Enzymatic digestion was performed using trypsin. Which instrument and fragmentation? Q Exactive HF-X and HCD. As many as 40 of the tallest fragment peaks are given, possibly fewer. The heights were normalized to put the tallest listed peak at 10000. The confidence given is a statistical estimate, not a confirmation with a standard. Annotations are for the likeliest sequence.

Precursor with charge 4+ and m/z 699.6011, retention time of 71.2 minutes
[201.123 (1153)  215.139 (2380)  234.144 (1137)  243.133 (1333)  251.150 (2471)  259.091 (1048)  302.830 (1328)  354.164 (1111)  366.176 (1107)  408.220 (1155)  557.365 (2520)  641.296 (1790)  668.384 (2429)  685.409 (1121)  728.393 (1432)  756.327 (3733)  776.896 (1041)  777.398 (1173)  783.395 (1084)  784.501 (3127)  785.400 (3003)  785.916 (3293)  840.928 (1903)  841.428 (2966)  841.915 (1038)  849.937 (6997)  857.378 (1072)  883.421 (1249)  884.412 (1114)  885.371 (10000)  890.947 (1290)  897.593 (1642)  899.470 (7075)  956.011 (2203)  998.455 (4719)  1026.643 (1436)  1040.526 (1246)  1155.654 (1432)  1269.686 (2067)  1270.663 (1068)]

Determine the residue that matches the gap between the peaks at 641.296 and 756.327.
That is a gap of 115.031, so it matches aspartate (D) (residue mass 115.027).

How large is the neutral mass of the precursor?
(m/z − 1.00728) × 4 = 2794.375 Da.

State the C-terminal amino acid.
K, that is, lysine.

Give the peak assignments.
| m/z | ion |
|---|---|
| 885.371 | b7+ |
| 899.470 | y15++ |
| 849.937 | y14++ |
| 998.455 | b8+ |
| 756.327 | b6+ |
| 841.428 | y14-NH3++ |
| 251.150 | b2+ |
| 668.384 | y5+ |
| 215.139 | int(EI-CO) |
| 956.011 | y16++ |
| 1269.686 | y10+ |
| 840.928 | y14-H2O++ |
| 641.296 | b5+ |
| 728.393 | y12++ |
| 243.133 | int(EI) |
| 890.947 | y15-NH3++ |
| 1040.526 | y8+ |
| 777.398 | y13-NH3++ isotope |
| 408.220 | y3+ |
| 201.123 | int(VT) |
| 366.176 | b3+ |
| 783.395 | y6+ |
| 857.378 | a7+ |
| 776.896 | y13-NH3++ |

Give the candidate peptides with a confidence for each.
LHDFQDEIVENSVTKEKDLFNFK (99%)

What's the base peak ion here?
mz=885.371; ion=b7+; description=the first 7 residues (LHDFQDE), charge 1+